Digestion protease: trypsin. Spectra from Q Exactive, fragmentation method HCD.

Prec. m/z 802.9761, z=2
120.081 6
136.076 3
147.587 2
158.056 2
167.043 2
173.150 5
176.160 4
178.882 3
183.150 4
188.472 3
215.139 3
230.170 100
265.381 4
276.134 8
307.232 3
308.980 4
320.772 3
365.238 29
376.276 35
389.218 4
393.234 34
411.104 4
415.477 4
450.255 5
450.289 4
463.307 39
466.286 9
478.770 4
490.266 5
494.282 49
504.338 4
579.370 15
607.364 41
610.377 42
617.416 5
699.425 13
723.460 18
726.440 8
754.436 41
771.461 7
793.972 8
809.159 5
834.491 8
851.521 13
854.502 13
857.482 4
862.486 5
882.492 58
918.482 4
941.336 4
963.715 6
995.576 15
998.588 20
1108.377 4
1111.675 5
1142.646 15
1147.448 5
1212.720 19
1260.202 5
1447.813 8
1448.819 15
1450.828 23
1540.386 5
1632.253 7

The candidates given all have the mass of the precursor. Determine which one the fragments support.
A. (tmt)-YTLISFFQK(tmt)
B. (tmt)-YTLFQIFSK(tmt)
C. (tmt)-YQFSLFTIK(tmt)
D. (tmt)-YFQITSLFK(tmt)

B

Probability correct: 99%
Assigned peaks:
mz,ion
120.081,immonium F
136.076,immonium Y
215.139,internal-TL
230.170,whole tag
276.134,internal-FQ
365.238,a1+
376.276,y1+
389.218,internal-LFQ
393.234,b1+
463.307,y2+
466.286,a2+
490.266,internal-TLFQ
494.282,b2+
579.370,a3+
607.364,b3+
610.377,y3+
723.460,y4+
726.440,a4+
754.436,b4+
793.972,precursor-H2O++
834.491,y5-NH3+
851.521,y5+
854.502,a5+
882.492,b5+
995.576,b6+
998.588,y6+
1111.675,y7+
1142.646,b7+
1212.720,y8+